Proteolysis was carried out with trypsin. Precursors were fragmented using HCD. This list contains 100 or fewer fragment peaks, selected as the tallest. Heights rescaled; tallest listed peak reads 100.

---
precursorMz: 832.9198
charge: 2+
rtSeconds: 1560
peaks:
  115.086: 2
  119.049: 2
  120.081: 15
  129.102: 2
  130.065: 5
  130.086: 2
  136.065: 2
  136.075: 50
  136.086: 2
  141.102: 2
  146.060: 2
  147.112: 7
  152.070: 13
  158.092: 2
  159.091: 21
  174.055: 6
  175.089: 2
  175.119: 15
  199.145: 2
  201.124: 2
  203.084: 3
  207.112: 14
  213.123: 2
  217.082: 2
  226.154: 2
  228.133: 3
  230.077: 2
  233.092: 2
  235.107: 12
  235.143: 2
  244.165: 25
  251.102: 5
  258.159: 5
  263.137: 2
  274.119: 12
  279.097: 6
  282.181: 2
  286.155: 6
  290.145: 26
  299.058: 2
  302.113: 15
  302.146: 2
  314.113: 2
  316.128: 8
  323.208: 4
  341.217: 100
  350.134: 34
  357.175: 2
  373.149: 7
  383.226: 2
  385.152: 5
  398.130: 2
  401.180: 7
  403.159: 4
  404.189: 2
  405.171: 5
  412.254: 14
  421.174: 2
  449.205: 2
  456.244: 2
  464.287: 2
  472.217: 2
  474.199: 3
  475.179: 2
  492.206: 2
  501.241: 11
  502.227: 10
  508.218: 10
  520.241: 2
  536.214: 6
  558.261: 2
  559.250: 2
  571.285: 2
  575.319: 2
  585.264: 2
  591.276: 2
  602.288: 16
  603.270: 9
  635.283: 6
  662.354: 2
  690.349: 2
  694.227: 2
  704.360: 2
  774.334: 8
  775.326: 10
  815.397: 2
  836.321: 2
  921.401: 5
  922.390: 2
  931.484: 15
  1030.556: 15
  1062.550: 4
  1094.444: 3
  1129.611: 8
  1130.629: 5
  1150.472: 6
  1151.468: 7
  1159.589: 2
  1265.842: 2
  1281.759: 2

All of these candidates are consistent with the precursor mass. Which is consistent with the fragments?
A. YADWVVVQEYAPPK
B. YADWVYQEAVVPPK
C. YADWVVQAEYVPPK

Option A. Matches (b and y ions) = 12 for A, 9 for B and 10 for C.

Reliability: 99%
Assignments: 129.102 is y1-H2O; 130.086 is y1-NH3; 136.075 is imm. Y; 147.112 is y1; 159.091 is imm. W; 199.145 is int. VV; 207.112 is a2; 226.154 is y2-H2O; 228.133 is int. VQ; 235.107 is b2; 244.165 is y2; 258.159 is int. WV-CO; 274.119 is int. DW-CO; 286.155 is int. WV; 302.113 is int. DW; 323.208 is y3-H2O; 341.217 is y3; 350.134 is b3; 357.175 is int. VQE; 373.149 is int. ADW; 401.180 is int. DWV; 403.159 is int. QEY-H2O; 412.254 is y4; 421.174 is int. QEY; 456.244 is int. VVQE; 472.217 is int. ADWV; 492.206 is int. QEYA; 508.218 is a4; 520.241 is int. VQEY; 536.214 is b4; 575.319 is y5; 635.283 is b5; 704.360 is y6; 931.484 is y8; 1030.556 is y9